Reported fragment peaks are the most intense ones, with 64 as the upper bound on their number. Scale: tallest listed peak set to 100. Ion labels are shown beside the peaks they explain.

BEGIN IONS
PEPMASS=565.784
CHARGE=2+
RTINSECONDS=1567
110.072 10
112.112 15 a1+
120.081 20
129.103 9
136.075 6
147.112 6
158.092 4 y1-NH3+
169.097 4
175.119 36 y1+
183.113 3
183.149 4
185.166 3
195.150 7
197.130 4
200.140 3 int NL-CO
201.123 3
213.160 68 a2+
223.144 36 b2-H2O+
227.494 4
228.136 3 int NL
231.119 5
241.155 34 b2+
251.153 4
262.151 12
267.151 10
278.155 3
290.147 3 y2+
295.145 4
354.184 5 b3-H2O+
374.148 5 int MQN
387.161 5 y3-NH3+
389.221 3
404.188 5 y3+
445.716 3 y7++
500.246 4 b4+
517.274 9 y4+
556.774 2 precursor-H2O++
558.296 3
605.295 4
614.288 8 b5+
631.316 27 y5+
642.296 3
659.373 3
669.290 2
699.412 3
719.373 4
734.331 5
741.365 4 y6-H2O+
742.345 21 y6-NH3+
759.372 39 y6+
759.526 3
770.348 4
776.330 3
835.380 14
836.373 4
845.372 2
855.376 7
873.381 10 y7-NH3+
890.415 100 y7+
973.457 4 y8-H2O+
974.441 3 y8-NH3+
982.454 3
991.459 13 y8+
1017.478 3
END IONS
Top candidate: [Delta:H(2)C(2)]-LTMQNLNDR (prob. 0.45); or [Delta:H(2)C(2)]-ITMQNLNDR (prob. 0.45)
Precursor neutral mass: 1129.553 Da

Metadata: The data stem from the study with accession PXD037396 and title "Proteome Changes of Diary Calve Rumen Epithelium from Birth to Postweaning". Species sampled: Bos taurus. Recorded for this sample: strain: Holstein; material: rumen epithelium. Proteolytic enzyme: trypsin. Precursors were fragmented using HCD; instrument: Q Exactive HF.